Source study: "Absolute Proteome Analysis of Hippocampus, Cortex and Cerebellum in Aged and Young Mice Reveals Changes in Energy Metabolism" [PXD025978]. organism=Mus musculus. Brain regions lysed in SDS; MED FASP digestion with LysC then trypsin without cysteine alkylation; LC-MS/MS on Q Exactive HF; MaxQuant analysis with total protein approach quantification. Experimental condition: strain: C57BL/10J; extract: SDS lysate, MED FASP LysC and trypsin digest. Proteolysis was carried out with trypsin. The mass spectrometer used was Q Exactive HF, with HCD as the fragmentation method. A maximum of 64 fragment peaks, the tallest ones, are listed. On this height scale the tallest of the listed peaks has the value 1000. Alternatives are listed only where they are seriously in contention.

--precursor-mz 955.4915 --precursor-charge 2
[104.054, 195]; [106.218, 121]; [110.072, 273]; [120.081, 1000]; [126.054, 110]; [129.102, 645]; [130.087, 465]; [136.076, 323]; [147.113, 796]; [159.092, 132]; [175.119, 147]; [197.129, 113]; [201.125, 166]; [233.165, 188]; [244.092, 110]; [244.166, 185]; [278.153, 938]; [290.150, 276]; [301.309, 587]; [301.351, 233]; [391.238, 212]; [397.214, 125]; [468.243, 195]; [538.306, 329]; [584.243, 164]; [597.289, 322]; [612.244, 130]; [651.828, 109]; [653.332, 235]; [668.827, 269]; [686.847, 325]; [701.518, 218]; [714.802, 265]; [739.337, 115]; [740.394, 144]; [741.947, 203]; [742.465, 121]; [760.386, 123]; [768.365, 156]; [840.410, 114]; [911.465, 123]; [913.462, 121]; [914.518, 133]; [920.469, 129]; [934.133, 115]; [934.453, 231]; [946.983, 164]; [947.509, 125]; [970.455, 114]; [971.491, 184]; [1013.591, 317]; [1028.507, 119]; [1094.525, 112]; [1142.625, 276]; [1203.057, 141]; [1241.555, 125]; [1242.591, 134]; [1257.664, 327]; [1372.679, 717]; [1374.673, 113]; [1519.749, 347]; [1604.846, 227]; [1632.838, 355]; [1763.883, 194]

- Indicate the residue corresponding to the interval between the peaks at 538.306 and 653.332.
  gap=115.026; residue=aspartate (D); residue mass=115.027

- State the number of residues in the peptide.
  The peptide has 17 residues.

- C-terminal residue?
  It is lysine (K).

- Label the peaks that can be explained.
  y1 +K 147.113, y2 +M 278.153, y3 +L 391.238, y4 +F 538.306, y5 +D 653.332, y6 +D 768.365, b3 +AAF 290.150, b9 914.518, b10 +V 1013.591, b11 +E 1142.625, b12 +D 1257.664, b13 +D 1372.679, b13^2 686.847, b14 +F 1519.749, b14^2 760.386, b15 +L 1632.838, b16 +M 1763.883, y1-H2O 129.102, y1-NH3 130.087, y16-NH3^2 911.465, a15 1604.846, parent-NH3^2 946.983, imm M 104.054, imm F 120.081

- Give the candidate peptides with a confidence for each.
  AAFLGQRGLVEDDFLMK, 0.99

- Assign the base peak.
  m/z 120.081 is imm F: the immonium ion of phenylalanine.

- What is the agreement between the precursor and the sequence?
  By calculation the m/z is 955.4957, which means an error of -4.4 ppm.